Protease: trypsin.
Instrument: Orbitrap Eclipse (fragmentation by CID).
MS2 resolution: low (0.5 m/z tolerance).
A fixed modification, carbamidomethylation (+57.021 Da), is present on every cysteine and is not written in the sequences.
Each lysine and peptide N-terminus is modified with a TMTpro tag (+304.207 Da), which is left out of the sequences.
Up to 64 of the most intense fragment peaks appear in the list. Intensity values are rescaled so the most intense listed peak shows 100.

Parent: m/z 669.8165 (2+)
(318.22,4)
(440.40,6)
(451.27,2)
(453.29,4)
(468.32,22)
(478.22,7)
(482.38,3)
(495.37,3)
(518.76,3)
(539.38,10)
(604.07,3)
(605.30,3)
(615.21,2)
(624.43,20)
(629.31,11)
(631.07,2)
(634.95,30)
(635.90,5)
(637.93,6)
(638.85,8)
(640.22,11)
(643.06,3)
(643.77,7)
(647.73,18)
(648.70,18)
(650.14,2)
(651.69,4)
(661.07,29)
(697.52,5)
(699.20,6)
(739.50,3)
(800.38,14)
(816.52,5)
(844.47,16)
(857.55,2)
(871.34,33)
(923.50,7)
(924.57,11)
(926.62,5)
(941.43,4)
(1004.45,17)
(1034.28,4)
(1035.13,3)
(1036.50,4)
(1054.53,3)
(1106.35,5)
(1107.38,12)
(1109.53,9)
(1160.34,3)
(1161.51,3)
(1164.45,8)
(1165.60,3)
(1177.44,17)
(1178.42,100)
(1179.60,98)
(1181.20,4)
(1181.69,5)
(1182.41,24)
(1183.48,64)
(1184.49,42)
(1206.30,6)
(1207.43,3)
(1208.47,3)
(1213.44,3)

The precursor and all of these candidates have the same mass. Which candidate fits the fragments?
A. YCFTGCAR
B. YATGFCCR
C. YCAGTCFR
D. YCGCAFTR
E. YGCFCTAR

YATGFCCR, listed as B. b and y ion matches: 3 for A, 11 for B, 7 for C, 3 for D and 3 for E.

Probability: 99%
Explained peaks: 495.37: y3; 699.20: y5; 800.38: y6; 871.34: y7; 468.32: b1; 539.38: b2; 640.22: b3; 697.52: b4; 844.47: b5; 1004.45: b6; 1164.45: b7; 318.22: y2-NH3; 478.22: y3-NH3; 440.40: a1; 661.07: precursor-H2O²⁺; 1165.60: b7 13C